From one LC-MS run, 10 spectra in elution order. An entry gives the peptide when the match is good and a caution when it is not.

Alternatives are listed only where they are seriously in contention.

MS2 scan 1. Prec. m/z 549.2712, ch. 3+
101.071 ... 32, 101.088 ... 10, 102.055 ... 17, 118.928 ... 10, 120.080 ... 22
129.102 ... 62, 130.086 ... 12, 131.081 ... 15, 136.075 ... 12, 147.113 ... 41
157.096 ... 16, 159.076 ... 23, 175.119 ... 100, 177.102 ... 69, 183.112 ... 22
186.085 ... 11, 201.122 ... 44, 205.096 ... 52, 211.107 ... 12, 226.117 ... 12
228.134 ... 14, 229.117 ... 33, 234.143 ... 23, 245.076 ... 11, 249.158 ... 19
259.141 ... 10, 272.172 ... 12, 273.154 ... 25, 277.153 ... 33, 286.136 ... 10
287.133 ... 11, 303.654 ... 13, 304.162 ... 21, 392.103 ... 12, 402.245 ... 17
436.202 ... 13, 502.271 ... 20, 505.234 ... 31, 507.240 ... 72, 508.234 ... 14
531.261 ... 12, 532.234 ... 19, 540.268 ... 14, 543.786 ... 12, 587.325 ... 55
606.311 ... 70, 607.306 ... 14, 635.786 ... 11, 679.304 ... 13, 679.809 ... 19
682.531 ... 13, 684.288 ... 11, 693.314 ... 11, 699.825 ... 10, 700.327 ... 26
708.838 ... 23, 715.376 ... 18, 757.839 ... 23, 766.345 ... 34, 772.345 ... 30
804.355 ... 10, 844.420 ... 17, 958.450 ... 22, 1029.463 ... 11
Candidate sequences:
- LDESNKNEQGQVQR with an M+1 precursor - 99%
PTMs: none
Monoisotopic mass: 1643.7863 Da
Residues whose order the peaks leave open: E3-N5, G10-Q11, V12-Q13
Peak identities: immonium Q (101.071) | immonium E (102.055) | y1 (175.119) | a2 (201.122) | b2-H2O (211.107) | b2 (229.117) | y3 (402.245) | y9 2+ (543.786) | y5 (587.325) | y12-H2O 2+ (699.825) | y12-NH3 2+ (700.327) | y12 2+ (708.838) | y6 (715.376) | y13-NH3 2+ (757.839) | y13 2+ (766.345) | y7 (844.420) | y8 (958.450)

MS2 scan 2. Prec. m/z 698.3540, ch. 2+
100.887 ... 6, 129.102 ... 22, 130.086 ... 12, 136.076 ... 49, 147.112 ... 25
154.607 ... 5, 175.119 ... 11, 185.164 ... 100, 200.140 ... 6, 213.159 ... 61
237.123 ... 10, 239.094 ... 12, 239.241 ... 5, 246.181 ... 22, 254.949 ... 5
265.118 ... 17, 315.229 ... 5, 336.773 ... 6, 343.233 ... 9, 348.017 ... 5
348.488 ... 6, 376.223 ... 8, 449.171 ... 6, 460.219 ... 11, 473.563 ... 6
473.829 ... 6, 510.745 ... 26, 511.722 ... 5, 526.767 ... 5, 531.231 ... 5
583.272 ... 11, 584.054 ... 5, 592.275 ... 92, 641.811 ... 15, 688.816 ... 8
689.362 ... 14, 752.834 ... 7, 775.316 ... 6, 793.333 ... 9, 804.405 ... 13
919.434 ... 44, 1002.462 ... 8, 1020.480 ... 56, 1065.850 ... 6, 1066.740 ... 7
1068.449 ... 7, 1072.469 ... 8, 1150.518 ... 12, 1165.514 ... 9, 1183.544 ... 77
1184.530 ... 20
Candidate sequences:
- LVYTN[Deamidated]DKGEEVK - 99%
PTMs: deamidation on N5
Monoisotopic mass: 1394.6929 Da
Residues whose order the peaks leave open: D6-E10
Peak identities: y1-H2O (129.102) | y1-NH3 (130.086) | immonium Y (136.076) | y1 (147.112) | a2 (185.164) | b2 (213.159) | int(YT-CO) (237.123) | y2 (246.181) | int(YT) (265.118) | b3 (376.223) | y8 2+ (460.219) | y9 2+ (510.745) | y10-H2O 2+ (583.272) | y10 2+ (592.275) | y11 2+ (641.811) | y7 (804.405) | y8 (919.434) | y9-H2O (1002.462) | y9 (1020.480) | b10 (1150.518) | y10 (1183.544)

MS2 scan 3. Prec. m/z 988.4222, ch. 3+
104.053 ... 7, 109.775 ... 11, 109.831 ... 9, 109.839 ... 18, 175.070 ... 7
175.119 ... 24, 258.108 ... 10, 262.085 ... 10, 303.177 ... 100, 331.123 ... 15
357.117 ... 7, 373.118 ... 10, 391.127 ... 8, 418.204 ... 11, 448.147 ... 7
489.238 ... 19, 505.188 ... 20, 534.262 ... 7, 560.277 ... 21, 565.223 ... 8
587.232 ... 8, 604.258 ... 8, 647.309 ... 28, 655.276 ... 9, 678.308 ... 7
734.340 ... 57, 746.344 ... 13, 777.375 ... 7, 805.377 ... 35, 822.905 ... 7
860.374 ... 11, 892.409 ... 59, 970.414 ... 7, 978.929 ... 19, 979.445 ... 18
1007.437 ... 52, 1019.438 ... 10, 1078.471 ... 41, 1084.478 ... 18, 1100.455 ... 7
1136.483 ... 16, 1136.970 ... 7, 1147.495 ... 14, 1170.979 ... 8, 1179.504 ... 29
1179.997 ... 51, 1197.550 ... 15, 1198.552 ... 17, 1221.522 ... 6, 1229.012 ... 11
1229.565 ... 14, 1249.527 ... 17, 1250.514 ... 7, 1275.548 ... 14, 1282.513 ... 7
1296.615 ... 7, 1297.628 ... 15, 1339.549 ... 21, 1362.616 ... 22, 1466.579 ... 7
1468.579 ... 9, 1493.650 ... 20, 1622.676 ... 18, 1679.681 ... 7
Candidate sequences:
- SSTNDVSASRDELMEGGM[Oxidation]ADSASSAADQR with an M+2 precursor - 99%
PTMs: oxidation on M18
Monoisotopic mass: 2960.2360 Da
Residues whose order the peaks leave open: T3-D5, S7-A8, S9-E12, G16-M18
Peak identities: immonium M (104.053) | b2 (175.070) | y1 (175.119) | b3-H2O (258.108) | int(GGM[Oxidation]) (262.085) | y2 (303.177) | int(TND) (331.123) | int(EGGM[Oxidation]) (391.127) | y3 (418.204) | y4 (489.238) | b5 (505.188) | y5 (560.277) | b6-NH3 (587.232) | b6 (604.258) | y6 (647.309) | y7 (734.340) | y8 (805.377) | y9 (892.409) | y10 (1007.437) | y11 (1078.471) | y21 2+ (1100.455) | y23-CH4SO 2+ (1147.495) | y23-NH3 2+ (1170.979) | y23 2+ (1179.504) | y23 2+ iso1 (1179.997) | b12 (1249.527) | y14-CH4SO (1275.548) | y14 (1339.549) | b13 (1362.616) | y15 (1468.579) | b14 (1493.650) | b15 (1622.676)

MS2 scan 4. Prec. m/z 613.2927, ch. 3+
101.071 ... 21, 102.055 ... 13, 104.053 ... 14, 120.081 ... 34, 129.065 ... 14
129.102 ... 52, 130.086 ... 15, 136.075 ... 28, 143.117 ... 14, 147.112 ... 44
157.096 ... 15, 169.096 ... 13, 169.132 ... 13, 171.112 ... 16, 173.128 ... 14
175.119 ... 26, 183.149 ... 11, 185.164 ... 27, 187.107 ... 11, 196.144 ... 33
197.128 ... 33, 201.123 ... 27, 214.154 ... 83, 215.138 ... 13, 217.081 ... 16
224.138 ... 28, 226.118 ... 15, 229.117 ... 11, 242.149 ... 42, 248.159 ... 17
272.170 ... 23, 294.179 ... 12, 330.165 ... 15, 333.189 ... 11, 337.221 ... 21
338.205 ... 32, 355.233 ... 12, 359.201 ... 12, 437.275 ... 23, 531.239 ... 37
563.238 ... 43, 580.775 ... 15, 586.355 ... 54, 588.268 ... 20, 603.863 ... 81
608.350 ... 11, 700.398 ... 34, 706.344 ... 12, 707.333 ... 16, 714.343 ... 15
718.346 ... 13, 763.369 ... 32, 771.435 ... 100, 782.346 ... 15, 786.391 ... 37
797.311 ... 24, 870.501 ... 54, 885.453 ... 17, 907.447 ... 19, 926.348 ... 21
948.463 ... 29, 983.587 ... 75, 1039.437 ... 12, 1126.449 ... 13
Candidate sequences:
- GVSC[Carbamidomethyl]ADTVVGQGNTSAWK with an M+1 precursor - 85%
PTMs: carbamidomethylation on C4
Monoisotopic mass: 1835.8472 Da
Residues whose order the peaks leave open: G1-V2, S3-V9, G10-Q11, N13-A16
Peak identities: immonium Q (101.071) | a2 (129.102) | y1-NH3 (130.086) | y1 (147.112) | b2 (157.096) | b3-H2O (226.118) | y2 (333.189) | y6 (706.344) | y7 (763.369) | y9 (948.463)

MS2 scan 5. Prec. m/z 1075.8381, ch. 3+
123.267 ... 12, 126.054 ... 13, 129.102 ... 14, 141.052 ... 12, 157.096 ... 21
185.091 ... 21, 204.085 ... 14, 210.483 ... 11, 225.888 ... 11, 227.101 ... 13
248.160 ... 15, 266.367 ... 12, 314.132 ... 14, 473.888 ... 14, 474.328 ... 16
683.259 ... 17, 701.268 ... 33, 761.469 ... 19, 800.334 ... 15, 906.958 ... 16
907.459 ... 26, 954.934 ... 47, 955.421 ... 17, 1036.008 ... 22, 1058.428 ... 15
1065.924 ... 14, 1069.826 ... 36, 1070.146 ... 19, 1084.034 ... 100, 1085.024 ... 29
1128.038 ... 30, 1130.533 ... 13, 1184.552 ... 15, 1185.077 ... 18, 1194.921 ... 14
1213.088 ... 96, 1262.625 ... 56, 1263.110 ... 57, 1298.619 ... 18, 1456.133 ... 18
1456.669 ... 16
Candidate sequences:
- SPESDNAVGNSPPC[Carbamidomethyl]PRPVDQEDDTSVLLTK with an M+1 precursor - 80%
- SPESDNAVGNSPPC[Carbamidomethyl]PRPVDQ[Deamidated]EDDTSVLLTK - 5%
Either deamidation, or the instrument picked a heavier isotope.
Peak identities, taking the likeliest candidate: y1-H2O (129.102) | a2 (157.096) | b2 (185.091) | int(PE) (227.101) | y2 (248.160) | b3 (314.132) | y4 (474.328) | b7-H2O (683.259) | b7 (701.268) | y7 (761.469) | b8 (800.334) | y16 2+ (906.958) | y16 2+ iso1 (907.459) | b11 (1058.428) | prec-NH3 3+ (1069.826) | y19 2+ (1084.034) | y21 2+ (1184.552) | y22 2+ (1213.088) | y23 2+ (1262.625)

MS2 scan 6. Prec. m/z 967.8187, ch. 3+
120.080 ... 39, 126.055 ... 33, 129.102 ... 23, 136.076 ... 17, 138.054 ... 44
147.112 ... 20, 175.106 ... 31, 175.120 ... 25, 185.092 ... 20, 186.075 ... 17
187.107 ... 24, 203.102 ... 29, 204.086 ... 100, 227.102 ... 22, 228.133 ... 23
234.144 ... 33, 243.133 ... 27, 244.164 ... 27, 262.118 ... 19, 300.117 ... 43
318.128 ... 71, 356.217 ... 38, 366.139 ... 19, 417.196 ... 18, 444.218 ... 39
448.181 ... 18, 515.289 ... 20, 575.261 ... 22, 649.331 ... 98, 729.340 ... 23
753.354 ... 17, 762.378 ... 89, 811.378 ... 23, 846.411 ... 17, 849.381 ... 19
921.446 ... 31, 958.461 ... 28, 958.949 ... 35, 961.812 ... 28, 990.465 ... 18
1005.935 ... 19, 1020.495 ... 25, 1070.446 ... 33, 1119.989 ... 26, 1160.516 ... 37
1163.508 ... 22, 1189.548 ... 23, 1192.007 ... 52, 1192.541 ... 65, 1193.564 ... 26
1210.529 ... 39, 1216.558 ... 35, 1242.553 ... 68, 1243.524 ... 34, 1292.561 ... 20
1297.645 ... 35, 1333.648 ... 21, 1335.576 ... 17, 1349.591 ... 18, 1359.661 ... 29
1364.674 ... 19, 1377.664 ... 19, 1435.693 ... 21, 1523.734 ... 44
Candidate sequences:
- EILLPTHEEESVPEPEAEKEVPSSPK with an M+1 precursor - 90%
PTMs: none
Monoisotopic mass: 2899.4339 Da
Residues whose order the peaks leave open: E1-I2, P5-V12, P13-E14, P15-V21, P22-S24
Peak identities: y1-H2O (129.102) | y1 (147.112) | b2 (243.133) | y2 (244.164) | b3 (356.217) | y5 (515.289) | y12 2+ (649.331) | y14 2+ (762.378) | y16-H2O 2+ (846.411) | prec-NH3 3+ (961.812) | b21 2+ (1193.564) | y22 2+ (1216.558) | y12 (1297.645) | b12-H2O (1359.661) | b12 (1377.664) | y14 (1523.734)

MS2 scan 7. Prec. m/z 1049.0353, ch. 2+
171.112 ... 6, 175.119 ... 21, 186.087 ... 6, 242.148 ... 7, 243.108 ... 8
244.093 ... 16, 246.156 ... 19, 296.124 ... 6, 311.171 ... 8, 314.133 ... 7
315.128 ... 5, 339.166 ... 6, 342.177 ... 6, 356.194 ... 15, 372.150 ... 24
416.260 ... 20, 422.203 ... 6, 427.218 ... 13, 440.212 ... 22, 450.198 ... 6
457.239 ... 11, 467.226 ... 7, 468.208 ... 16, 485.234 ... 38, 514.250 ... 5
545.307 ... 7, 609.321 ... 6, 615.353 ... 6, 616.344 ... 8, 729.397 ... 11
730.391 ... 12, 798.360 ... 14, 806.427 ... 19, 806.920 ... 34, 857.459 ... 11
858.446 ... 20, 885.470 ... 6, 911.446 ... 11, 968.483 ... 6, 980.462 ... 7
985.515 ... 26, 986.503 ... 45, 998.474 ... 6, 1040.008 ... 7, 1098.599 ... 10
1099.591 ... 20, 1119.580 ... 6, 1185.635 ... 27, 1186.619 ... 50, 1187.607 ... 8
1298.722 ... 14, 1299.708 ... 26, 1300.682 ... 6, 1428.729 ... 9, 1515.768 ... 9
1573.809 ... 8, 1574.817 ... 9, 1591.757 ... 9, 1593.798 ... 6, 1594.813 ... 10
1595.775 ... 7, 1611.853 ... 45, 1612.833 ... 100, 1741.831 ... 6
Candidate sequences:
- IGANEPSELSIQQNAQ[Deamidated]GLAR - 80%
- IGANEPSELSIQQN[Deamidated]AQGLAR - 5%
- IGANEPSELSIQQ[Deamidated]NAQGLAR - 5%
Same sequence; the site is what is uncertain.
Peak identities, taking the likeliest candidate: b2 (171.112) | y1 (175.119) | int(AN) (186.087) | b3 (242.148) | int(QN) (243.108) | int(NE) (244.093) | y2 (246.156) | int(EPS-H2O) (296.124) | int(EPS) (314.133) | int(ANE) (315.128) | b4-NH3 (339.166) | b4 (356.194) | int(GANE) (372.150) | y4 (416.260) | int(PSEL) (427.218) | a5 (457.239) | b5-H2O (467.226) | b5-NH3 (468.208) | b5 (485.234) | int(PSELS) (514.250) | y5 (545.307) | y6 (616.344) | y7 (730.391) | b8 (798.360) | y15 2+ (806.920) | y8 (858.446) | b9 (911.446) | b10-H2O (980.462) | y9 (986.503) | b10 (998.474) | prec-H2O 2+ (1040.008) | y10 (1099.591) | y11 (1186.619) | y12 (1299.708) | y13 (1428.729) | y14 (1515.768) | y15-H2O (1594.813) | y15-NH3 (1595.775) | y15 (1612.833)

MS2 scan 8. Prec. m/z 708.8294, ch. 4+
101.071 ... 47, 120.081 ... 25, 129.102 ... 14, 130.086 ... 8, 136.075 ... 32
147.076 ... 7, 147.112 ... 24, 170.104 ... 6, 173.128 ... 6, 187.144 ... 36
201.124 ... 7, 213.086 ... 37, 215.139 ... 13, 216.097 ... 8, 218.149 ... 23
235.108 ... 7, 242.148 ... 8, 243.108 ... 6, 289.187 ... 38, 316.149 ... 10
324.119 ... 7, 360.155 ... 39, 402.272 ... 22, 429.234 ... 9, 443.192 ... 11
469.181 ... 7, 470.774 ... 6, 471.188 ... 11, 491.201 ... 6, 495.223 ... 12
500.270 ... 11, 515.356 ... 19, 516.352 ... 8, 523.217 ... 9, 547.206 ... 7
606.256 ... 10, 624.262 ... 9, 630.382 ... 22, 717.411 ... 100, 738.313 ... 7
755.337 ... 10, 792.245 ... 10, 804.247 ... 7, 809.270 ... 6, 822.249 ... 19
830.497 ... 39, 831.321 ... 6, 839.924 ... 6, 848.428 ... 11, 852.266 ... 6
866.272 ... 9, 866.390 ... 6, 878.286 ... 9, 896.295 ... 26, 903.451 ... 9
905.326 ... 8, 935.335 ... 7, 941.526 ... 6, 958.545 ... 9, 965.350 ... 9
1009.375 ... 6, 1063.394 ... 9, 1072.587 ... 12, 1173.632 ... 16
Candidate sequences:
- TLQSPDNSIQPDFYTNQLSDLLAAK, carrying an iron(III) ion in place of three protons (+52.911 Da) at an undetermined site - 90%
Peak identities: immonium Q (101.071) | immonium F (120.081) | y1-H2O (129.102) | y1-NH3 (130.086) | immonium Y (136.075) | y1 (147.112) | a2 (187.144) | y2-NH3 (201.124) | int(PD) (213.086) | b2 (215.139) | int(QS) (216.097) | y2 (218.149) | int(LQ) (242.148) | int(NQ) (243.108) | y3 (289.187) | int(LSD) (316.149) | int(PDF) (360.155) | y4 (402.272) | int(LSDL) (429.234) | y9-H2O 2+ (470.774) | y5 (515.356) | int(PDFY) (523.217) | int(PDFYT) (624.262) | y6 (630.382) | y7 (717.411) | int(PDFYTN) (738.313) | b7-NH3 (792.245) | b7 (809.270) | y8 (830.497) | y15-NH3 2+ (839.924) | y15 2+ (848.428) | b8-H2O (878.286) | b8 (896.295) | y16-H2O 2+ (903.451) | y9-NH3 (941.526) | y9 (958.545) | b9 (1009.375) | y10 (1072.587) | y11 (1173.632)

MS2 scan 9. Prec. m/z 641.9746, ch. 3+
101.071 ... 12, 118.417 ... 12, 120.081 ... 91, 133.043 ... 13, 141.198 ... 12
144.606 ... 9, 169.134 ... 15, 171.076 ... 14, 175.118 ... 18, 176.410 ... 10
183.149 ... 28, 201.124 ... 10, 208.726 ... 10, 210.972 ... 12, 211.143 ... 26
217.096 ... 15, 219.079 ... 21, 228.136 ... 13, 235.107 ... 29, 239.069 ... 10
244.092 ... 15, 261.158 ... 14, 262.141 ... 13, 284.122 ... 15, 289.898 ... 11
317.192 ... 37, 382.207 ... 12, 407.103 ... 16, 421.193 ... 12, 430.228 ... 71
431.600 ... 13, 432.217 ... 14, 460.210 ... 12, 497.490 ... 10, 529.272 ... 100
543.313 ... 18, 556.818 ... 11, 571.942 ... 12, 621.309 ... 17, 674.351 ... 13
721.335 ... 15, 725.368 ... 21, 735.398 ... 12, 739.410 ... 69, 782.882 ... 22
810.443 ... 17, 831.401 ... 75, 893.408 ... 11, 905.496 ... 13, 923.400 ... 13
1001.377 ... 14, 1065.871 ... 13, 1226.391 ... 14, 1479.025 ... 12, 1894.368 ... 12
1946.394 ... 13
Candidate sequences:
- FDPDELDFLAPIPDAAR plus a sodium ion in place of a proton (+21.982 Da), site not determined - 90%
Peak identities: immonium F (120.081) | y1 (175.118) | int(PI-CO) (183.149) | int(PI) (211.143) | a2 (235.107) | int(FL) (261.158) | int(PDA) (284.122) | y3 (317.192) | y4 (432.217) | y5 (529.272) | y13 2+ (725.368) | y7 (739.410) | y14 2+ (782.882) | y8 (810.443) | y15 2+ (831.401) | b8 (1001.377)

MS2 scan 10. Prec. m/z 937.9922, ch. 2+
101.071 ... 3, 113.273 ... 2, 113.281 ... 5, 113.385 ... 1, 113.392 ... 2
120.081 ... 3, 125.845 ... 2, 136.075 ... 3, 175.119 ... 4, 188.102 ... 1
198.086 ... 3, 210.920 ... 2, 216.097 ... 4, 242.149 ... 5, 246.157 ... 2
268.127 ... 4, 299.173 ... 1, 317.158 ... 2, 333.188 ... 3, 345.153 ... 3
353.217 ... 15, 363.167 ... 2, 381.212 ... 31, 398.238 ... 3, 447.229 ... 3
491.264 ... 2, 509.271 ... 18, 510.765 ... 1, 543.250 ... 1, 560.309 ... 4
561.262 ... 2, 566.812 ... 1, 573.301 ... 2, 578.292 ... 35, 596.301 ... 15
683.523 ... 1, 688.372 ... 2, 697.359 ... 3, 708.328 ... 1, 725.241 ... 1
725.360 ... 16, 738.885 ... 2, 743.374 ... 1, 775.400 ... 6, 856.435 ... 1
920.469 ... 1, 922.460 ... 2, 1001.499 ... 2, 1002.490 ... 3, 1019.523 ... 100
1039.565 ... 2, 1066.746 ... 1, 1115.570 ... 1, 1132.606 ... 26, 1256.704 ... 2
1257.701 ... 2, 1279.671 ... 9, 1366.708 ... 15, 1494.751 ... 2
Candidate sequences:
- IN[Ammonia-loss]GLQSFLPFSQLNSAR - 70%
Peak identities: immonium Q (101.071) | immonium F (120.081) | y1 (175.119) | int(QS-CO) (188.102) | int(QS-H2O) (198.086) | int(QS) (216.097) | int(LQ) (242.149) | y2 (246.157) | b3 (268.127) | int(GLQ) (299.173) | y3 (333.188) | int(QSF-H2O) (345.153) | a4 (353.217) | int(QSF) (363.167) | b4 (381.212) | y4 (447.229) | b5-H2O (491.264) | b5 (509.271) | y5 (560.309) | y10 2+ (566.812) | int(PFSQL) (573.301) | b6-H2O (578.292) | b6 (596.301) | y6 (688.372) | b7-H2O (725.360) | y13-H2O 2+ (738.885) | b7 (743.374) | y7 (775.400) | y8 (922.460) | y9-H2O (1001.499) | y9-NH3 (1002.490) | y9 (1019.523) | y10-NH3 (1115.570) | y10 (1132.606) | y11 (1279.671) | y12 (1366.708) | y13 (1494.751)

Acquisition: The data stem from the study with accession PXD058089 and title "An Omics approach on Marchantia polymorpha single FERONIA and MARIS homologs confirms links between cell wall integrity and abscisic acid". The analysed material came from Marchantia polymorpha. The protein sample was treated with trypsin for digestion. Instrument: Q Exactive Plus, HCD.